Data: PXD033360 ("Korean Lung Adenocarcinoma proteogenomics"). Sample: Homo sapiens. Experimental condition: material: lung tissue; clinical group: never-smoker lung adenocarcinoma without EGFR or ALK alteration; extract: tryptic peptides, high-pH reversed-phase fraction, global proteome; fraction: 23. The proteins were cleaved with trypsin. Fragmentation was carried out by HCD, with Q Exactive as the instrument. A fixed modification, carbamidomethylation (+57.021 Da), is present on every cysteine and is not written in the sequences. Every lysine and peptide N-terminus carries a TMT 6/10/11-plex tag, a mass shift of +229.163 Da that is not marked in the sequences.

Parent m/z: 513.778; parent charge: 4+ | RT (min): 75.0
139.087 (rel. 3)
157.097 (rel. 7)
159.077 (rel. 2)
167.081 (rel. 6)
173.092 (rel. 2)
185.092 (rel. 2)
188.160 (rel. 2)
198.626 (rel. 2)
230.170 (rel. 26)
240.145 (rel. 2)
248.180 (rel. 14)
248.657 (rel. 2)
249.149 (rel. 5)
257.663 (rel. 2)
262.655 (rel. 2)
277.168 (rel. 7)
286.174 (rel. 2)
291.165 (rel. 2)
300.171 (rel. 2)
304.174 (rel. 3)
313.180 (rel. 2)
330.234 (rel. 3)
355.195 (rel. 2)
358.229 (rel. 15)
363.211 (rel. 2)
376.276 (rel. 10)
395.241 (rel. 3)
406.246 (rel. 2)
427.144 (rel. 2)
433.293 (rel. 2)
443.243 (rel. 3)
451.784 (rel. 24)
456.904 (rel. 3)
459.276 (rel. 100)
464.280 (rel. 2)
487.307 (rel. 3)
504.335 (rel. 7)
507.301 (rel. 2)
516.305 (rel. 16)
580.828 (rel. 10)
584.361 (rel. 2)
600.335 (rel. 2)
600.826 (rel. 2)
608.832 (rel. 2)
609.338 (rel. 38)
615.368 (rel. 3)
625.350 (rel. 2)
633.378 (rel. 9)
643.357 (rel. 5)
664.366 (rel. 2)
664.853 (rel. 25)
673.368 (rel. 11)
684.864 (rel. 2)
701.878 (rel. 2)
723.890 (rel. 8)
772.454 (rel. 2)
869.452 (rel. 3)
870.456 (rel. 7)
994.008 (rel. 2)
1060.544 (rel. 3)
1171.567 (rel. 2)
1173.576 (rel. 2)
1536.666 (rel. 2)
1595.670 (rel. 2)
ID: QM(ox)TTQGEELREQK
Confidence: good
Alternatives: none close
Modified residues: oxidation on M2
Formula: C79[13C]8H148N22[15N]2O30S
Monoisotopic mass: 2051.0723 Da
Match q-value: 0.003
Protein: Golgin subfamily A member 4 (GOLGA4, Q13439)
Neutral mass: 2051.083 Da
Interpreted peaks: intact tag (230.170), a_1 (330.234), b_1 (358.229), y_1 (376.276), y_4^2 (395.241), y_5^2 (451.784), y_2-NH3 (487.307), y_2 (504.335), y_6-H2O^2 (507.301), y_6^2 (516.305), y_7^2 (580.828), y_8-H2O^2 (600.335), y_8-NH3^2 (600.826), y_8^2 (609.338), y_3-H2O (615.368), y_3 (633.378), b_4-CH4SO (643.357), y_9-H2O^2 (664.366), y_9-NH3^2 (664.853), y_9^2 (673.368), y_10^2 (723.890), y_4-NH3 (772.454)